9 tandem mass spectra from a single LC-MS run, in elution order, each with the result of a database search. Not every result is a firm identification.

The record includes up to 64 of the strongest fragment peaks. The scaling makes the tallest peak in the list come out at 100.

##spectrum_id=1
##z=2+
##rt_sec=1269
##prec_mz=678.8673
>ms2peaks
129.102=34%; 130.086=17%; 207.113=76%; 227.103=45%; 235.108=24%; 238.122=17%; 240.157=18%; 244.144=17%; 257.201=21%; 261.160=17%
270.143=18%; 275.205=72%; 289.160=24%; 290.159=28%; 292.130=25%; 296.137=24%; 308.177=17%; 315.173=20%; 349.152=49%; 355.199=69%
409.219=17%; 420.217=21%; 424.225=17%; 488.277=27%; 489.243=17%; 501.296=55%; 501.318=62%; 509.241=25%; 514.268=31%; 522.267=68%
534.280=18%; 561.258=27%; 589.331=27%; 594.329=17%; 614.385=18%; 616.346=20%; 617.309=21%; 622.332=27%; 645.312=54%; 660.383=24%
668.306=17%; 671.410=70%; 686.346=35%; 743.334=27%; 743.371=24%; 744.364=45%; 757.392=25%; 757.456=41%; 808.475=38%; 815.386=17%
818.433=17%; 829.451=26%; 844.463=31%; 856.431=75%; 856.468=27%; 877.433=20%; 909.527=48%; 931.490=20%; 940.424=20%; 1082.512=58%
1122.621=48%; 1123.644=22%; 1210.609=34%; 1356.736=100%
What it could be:
1. SFGGVTHGLPEKK	0.99
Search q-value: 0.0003
Species: Mus musculus
Assigned peaks: 129.102 is y1-H2O; 130.086 is y1-NH3; 207.113 is a2; 235.108 is b2; 275.205 is y2; 292.130 is b3; 296.137 is internal THG; 349.152 is b4; 355.199 is internal PEK; 409.219 is internal THGL; 501.296 is y4; 614.385 is y5; 668.306 is b7-H2O; 671.410 is y6; 743.334 is b8; 808.475 is y7; 856.431 is b9; 909.527 is y8; 1082.512 is b11; 1122.621 is y11; 1210.609 is b12

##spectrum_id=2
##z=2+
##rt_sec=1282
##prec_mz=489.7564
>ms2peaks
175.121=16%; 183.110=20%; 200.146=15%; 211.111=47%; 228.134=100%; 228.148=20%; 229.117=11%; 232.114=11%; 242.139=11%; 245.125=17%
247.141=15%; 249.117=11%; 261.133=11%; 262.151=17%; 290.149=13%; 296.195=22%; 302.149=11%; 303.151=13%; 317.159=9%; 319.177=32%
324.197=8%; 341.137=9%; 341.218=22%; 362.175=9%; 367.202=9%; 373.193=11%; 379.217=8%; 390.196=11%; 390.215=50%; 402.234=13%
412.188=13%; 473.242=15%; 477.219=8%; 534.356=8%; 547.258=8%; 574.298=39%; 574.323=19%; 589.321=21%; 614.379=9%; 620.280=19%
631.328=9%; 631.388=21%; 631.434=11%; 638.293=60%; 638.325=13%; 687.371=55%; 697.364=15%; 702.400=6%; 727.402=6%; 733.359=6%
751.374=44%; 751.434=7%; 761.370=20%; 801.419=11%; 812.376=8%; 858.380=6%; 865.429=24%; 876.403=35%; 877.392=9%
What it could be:
1. LNIM[+15.9949]TAGSR	0.99
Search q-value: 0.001
Species: Mus musculus
Assigned peaks: 175.121 is y1; 211.111 is b2-NH3; 228.134 is b2; 245.125 is y2-NH3; 262.151 is y2; 302.149 is y3-NH3; 319.177 is y3; 324.197 is b3-NH3; 341.218 is b3; 362.175 is internal IM[+15.9949]T; 390.215 is y4; 473.242 is y5-H2O; 574.298 is y6-CH4SO; 620.280 is y6-H2O; 638.293 is y6; 733.359 is y7-H2O; 751.374 is y7; 801.419 is y8-CH4SO; 865.429 is y8

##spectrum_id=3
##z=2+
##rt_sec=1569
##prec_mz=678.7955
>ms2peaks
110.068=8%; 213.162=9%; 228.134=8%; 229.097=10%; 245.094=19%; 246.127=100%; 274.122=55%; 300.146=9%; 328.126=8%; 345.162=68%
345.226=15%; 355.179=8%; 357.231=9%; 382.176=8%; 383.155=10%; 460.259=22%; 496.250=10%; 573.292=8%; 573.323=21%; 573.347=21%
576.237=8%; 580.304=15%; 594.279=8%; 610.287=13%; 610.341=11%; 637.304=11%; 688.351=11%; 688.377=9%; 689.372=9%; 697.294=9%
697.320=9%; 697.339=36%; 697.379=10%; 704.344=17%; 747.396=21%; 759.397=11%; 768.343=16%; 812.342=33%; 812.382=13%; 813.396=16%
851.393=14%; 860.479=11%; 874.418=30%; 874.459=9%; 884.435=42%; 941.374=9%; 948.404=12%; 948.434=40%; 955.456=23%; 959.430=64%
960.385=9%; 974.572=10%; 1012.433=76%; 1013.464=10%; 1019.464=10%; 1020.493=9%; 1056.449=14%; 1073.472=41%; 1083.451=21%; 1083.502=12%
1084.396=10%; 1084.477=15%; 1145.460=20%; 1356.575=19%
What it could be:
1. C[+57.0215]LAPM[+15.9949]MSEVM[+15.9949]R	0.85
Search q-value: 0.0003
Species: Mus musculus
Assigned peaks: 246.127 is a2; 274.122 is b2; 345.162 is b3; 637.304 is y5; 704.344 is y6-CH4SO; 768.343 is y6; 948.434 is y8-CH4SO; 1012.433 is y8

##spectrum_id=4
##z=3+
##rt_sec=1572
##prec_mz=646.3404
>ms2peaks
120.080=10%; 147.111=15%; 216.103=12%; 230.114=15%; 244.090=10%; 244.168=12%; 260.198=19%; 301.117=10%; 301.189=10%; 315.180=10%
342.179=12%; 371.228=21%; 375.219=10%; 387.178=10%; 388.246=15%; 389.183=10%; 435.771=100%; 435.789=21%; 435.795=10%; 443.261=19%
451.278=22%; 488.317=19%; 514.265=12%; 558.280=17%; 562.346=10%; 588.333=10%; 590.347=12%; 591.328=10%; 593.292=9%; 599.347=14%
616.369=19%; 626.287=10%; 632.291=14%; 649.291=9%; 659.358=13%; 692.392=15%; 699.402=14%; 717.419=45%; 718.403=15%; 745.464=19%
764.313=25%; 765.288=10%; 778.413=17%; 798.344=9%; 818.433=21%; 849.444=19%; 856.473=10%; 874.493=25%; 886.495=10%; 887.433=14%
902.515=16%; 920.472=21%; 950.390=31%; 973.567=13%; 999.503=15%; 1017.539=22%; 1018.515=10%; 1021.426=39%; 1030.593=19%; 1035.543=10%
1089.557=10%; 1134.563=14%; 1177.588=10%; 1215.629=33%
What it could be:
1. KSQVFSTAADGQTQVEIK	0.99
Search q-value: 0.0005
Species: Mus musculus
Assigned peaks: 120.080 is imm(F); 147.111 is y1; 260.198 is y2; 301.117 is internal DGQ; 371.228 is y3-H2O; 443.261 is b4; 488.317 is y4; 599.347 is y5-NH3; 616.369 is y5; 659.358 is b6-H2O; 699.402 is y6-H2O; 717.419 is y6; 778.413 is b7; 849.444 is b8; 887.433 is b17-NH3^2; 920.472 is b9; 999.503 is y9-H2O; 1017.539 is y9

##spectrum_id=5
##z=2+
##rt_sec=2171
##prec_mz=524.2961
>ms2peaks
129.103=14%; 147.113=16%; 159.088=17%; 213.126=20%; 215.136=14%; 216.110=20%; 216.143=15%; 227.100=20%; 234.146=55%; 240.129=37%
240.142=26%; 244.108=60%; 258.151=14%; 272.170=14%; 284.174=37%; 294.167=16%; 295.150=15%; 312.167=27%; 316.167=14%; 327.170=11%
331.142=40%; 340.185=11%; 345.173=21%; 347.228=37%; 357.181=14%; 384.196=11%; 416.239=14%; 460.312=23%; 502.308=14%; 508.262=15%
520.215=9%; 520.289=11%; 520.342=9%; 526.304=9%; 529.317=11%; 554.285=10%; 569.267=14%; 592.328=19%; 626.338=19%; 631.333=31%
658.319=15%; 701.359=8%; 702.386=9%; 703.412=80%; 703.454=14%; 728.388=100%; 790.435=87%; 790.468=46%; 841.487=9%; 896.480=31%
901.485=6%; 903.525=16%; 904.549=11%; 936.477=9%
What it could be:
1. GSLSGWILSK	0.99
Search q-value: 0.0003
Species: Mus musculus
Assigned peaks: 129.103 is y1-H2O; 147.113 is y1; 234.146 is y2; 327.170 is b4-H2O; 331.142 is internal SGW; 345.173 is b4; 347.228 is y3; 460.312 is y4; 701.359 is b7; 703.412 is y6; 790.435 is y7; 901.485 is b9; 903.525 is y8

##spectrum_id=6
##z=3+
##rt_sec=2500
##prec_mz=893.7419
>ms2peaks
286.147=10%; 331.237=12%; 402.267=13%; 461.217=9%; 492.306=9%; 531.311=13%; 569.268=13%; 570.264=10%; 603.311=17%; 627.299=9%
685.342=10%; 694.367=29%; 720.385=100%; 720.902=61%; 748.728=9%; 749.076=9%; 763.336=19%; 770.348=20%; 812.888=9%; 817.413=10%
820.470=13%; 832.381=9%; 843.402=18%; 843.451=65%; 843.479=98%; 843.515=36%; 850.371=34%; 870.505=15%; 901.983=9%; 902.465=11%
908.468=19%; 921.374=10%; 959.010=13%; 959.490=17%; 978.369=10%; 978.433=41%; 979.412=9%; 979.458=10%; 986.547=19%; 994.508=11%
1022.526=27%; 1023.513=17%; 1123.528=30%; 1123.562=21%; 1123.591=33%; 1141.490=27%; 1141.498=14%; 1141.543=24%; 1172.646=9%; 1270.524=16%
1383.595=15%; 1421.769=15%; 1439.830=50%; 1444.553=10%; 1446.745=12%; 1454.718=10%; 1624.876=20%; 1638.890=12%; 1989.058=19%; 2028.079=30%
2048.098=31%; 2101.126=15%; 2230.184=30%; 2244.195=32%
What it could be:
1. VADPWGGSYM[+15.9949]M[+15.9949]ESLTNDVYEAALK	0.90
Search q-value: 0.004
Species: Mus musculus
Assigned peaks: 331.237 is y3; 402.267 is y4; 531.311 is y5; 569.268 is b5; 694.367 is y6; 770.348 is b8; 908.468 is y8; 1022.526 is y9; 1123.562 is y10

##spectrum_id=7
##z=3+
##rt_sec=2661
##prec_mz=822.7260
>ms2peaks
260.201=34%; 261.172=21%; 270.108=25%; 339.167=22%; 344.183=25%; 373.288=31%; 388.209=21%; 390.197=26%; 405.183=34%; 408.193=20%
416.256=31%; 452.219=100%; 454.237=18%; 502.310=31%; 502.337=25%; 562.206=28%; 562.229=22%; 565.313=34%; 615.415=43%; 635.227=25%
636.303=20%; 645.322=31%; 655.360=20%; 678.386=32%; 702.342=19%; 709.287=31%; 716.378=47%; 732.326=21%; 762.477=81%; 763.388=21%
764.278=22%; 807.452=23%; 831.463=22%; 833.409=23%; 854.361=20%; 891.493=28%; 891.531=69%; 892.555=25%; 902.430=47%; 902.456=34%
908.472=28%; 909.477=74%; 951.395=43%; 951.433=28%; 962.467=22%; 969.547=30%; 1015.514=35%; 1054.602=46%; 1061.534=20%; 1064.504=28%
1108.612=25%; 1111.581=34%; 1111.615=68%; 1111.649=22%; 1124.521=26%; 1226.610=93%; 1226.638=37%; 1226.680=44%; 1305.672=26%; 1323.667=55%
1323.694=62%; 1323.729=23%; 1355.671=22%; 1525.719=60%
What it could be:
1. EVQSEFIEVM[+15.9949]NEIWANDQIR	0.90
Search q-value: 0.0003
Species: Mus musculus
Assigned peaks: 339.167 is b3-H2O; 416.256 is y3; 645.322 is y5; 716.378 is y6; 833.409 is b7; 902.456 is y7; 962.467 is b8; 1015.514 is y8; 1061.534 is b9

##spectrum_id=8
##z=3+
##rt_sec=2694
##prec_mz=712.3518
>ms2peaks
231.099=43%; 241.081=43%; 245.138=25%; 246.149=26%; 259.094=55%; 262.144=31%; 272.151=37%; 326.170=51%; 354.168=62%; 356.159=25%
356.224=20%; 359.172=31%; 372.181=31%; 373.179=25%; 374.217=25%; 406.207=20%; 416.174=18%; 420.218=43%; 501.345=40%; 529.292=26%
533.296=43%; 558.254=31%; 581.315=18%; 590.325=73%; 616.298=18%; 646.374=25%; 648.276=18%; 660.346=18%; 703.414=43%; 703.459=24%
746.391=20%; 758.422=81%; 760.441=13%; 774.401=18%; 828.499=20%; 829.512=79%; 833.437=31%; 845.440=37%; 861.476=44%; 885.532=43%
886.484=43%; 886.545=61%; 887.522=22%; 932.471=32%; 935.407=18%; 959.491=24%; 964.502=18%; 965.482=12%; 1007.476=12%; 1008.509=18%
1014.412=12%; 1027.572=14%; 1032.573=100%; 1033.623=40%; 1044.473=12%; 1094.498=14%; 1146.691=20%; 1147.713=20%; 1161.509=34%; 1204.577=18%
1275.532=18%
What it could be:
1. TATC[+57.0215]WSLDPELTNILASSR	0.80
Assigned peaks: 246.149 is a3; 420.218 is y4; 533.296 is y5; 760.441 is y7; 861.476 is y8; 935.407 is b8; 1008.509 is y18-H2O^2; 1161.509 is b10

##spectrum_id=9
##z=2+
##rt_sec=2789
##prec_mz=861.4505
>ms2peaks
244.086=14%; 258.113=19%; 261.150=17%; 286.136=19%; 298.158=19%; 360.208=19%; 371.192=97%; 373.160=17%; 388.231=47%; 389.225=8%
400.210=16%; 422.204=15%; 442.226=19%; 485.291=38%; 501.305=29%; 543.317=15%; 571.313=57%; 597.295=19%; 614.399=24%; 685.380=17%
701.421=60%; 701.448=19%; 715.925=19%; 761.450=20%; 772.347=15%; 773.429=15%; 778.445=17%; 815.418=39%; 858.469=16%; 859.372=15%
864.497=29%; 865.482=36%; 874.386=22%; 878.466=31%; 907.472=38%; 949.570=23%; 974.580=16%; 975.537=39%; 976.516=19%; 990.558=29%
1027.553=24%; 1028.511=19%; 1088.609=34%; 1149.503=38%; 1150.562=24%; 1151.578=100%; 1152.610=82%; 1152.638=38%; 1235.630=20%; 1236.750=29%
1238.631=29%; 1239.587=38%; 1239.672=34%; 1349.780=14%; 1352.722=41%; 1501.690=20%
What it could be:
1. LEQISPFPFDLIM[+15.9949]R	0.90
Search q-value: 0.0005
Species: Mus musculus
Assigned peaks: 371.192 is b3; 543.317 is a5; 571.313 is b5; 815.418 is b7; 907.472 is y7; 1151.578 is y9; 1238.631 is y10

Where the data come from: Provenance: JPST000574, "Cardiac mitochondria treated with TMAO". The sample under study is from Mus musculus. Sample conditions: run type: fraction series; material: cardiac mitochondria; extract: SDS-PAGE in-gel tryptic digest. The digesting enzyme was trypsin. Instrument used: TripleTOF 5600.